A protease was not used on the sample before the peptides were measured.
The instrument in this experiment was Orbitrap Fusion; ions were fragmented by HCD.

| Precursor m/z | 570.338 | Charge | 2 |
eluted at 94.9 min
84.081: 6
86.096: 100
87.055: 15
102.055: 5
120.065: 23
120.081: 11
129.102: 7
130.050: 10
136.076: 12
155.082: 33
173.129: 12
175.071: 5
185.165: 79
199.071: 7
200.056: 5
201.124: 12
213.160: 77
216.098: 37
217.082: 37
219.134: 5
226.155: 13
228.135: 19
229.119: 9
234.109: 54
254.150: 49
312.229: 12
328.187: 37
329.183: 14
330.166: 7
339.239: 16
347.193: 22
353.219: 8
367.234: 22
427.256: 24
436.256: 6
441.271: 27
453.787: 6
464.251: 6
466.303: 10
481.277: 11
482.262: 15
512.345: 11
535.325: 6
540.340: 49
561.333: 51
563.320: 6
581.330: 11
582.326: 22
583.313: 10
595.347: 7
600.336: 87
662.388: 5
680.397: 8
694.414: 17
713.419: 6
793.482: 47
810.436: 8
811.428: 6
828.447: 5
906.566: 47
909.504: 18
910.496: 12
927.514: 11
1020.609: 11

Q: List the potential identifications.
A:
#1 VLVDLPGVINT - 0.99

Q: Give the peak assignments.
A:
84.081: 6 [?]
86.096: 100 [imm(L/I)]
87.055: 15 [imm(N)]
102.055: 5 [y1-H2O]
120.065: 23 [y1]
120.081: 11 [?]
129.102: 7 [?]
130.050: 10 [?]
136.076: 12 [?]
155.082: 33 [internal-PG]
173.129: 12 [?]
175.071: 5 [?]
185.165: 79 [a2]
199.071: 7 [?]
200.056: 5 [?]
201.124: 12 [internal-DL-CO]
213.160: 77 [b2]
216.098: 37 [y2-H2O]
217.082: 37 [y2-NH3]
219.134: 5 [?]
226.155: 13 [?]
228.135: 19 [internal-IN]
229.119: 9 [internal-DL]
234.109: 54 [y2]
254.150: 49 [internal-PGV]
312.229: 12 [b3]
328.187: 37 [internal-LVD]
329.183: 14 [y3-H2O]
330.166: 7 [y3-NH3]
339.239: 16 [?]
347.193: 22 [y3]
353.219: 8 [?]
367.234: 22 [internal-LPGV]
427.256: 24 [b4]
436.256: 6 [?]
441.271: 27 [internal-LVDL]
453.787: 6 [?]
464.251: 6 [?]
466.303: 10 [?]
481.277: 11 [internal-PGVIN]
482.262: 15 [?]
512.345: 11 [a5]
535.325: 6 [?]
540.340: 49 [b5]
561.333: 51 [parent-H2O²⁺]
563.320: 6 [?]
581.330: 11 [?]
582.326: 22 [y6-H2O]
583.313: 10 [y6-NH3]
595.347: 7 [?]
600.336: 87 [y6]
662.388: 5 [?]
680.397: 8 [?]
694.414: 17 [b7]
713.419: 6 [y7]
793.482: 47 [b8]
810.436: 8 [y8-H2O]
811.428: 6 [?]
828.447: 5 [y8]
906.566: 47 [b9]
909.504: 18 [y9-H2O]
910.496: 12 [y9-NH3]
927.514: 11 [y9]
1020.609: 11 [b10]